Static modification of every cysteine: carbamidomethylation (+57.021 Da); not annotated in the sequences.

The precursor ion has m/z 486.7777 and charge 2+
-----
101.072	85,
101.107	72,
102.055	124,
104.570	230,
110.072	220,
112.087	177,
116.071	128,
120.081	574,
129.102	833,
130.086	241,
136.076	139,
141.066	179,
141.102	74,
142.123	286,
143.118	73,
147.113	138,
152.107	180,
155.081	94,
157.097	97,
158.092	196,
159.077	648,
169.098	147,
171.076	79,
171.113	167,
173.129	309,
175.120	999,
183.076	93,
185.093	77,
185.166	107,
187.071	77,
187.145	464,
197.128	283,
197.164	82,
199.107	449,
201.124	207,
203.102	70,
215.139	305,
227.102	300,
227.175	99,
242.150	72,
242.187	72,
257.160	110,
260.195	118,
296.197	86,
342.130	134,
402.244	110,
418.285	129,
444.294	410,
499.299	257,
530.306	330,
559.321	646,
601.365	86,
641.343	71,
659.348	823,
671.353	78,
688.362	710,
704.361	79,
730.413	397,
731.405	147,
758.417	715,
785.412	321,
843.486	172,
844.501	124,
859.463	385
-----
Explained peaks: 175.120: y1 +R; 402.244: y3 +NI; 530.306: y4 +Q; 659.348: y5 +E; 758.417: y6 +V; 859.463: y7 +T; 215.139: b2 +LT; 158.092: y1-NH3; 641.343: y5-H2O; 197.128: b2-H2O; 296.197: b3-H2O; 187.145: a2; 101.072: imm(Q); 102.055: imm(E); 112.087: imm(R-NH3)
Candidate: LTVEQNIR (near certain)
PTMs: none | Chemical formula: C41H73N13O14 | Calculated monoisotopic mass: 971.5400 Da | Error: +0.9 ppm | Bond coverage: 6 of 7 | Protein match: Lipopolysaccharide export system ATP-binding protein LptB (lptB, A0ABR4RLX0) | Protein positions: 110-117 | Taxon: Bordetella bronchiseptica
Likely also present: DAPEDAVVR, charge 2, m/z 486.24; its peaks: 187.071: b2; 444.294: y4; 559.321: y5; 688.362: y6; 785.412: y7

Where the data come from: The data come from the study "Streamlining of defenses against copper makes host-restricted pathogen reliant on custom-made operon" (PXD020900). Organism of origin: Bordetella bronchiseptica. Experimental condition: material: cells; medium: Stainer-Scholte medium. The digesting enzyme was trypsin. Data were collected on Q Exactive.